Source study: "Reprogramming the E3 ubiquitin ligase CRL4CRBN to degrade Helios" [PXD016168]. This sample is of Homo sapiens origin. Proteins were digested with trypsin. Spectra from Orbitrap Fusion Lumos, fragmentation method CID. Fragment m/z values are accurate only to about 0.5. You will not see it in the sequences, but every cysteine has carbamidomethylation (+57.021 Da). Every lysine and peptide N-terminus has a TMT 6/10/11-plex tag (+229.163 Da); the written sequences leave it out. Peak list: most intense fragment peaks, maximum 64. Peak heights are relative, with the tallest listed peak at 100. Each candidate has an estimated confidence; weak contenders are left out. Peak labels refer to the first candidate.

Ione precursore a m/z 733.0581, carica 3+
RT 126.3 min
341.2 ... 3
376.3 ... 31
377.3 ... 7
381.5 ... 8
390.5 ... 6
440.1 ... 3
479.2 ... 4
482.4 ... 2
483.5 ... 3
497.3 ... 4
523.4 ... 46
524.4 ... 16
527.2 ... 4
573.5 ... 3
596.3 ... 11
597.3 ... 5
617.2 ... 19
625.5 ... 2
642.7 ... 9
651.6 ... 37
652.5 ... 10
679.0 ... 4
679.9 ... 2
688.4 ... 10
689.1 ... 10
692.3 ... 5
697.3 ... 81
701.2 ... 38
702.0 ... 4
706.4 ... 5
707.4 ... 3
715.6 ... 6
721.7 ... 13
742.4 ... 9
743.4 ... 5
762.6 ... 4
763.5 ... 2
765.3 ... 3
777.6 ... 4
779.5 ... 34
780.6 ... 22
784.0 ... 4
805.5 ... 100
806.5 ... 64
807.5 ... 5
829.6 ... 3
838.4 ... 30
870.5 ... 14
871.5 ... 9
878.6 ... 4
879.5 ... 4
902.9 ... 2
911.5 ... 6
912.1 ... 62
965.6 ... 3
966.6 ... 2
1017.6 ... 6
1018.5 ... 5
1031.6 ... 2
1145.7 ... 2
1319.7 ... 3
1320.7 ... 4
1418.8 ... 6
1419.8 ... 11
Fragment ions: y1 +K = 376.3; y2 +F = 523.4; y3 +Q = 651.6; y4 +Q = 779.5; y5 +V = 878.6; y6 +S = 965.6; y6^2 = 483.5; y10^2 = 697.3; b4 = 706.4; b5 +V = 805.5; b7 +PE = 1031.6; b8 +N = 1145.7; b8^2 = 573.5; b9^2 +S = 617.2; b10 +S = 1319.7; b11 +V = 1418.8; b13^2 +QQ = 838.4; y4-NH3 = 762.6; b11-H2O^2 = 701.2; y1 isotope = 377.3; y2 isotope = 524.4; y3 isotope = 652.5; y4-NH3 isotope = 763.5; y4 isotope = 780.6; b5 isotope = 806.5
First choice: EEFAVPENSSVQQFK
Est. probability: 0.99
Mods: only the fixed ones; Formula: C93[13C]8H155N21[15N]2O31; Share of listed intensity explained: 67%; Cleavages seen: 10 of 14; Measured neutral mass: 2196.152 Da; Residues whose order the peaks leave open: E1-A4, P6-E7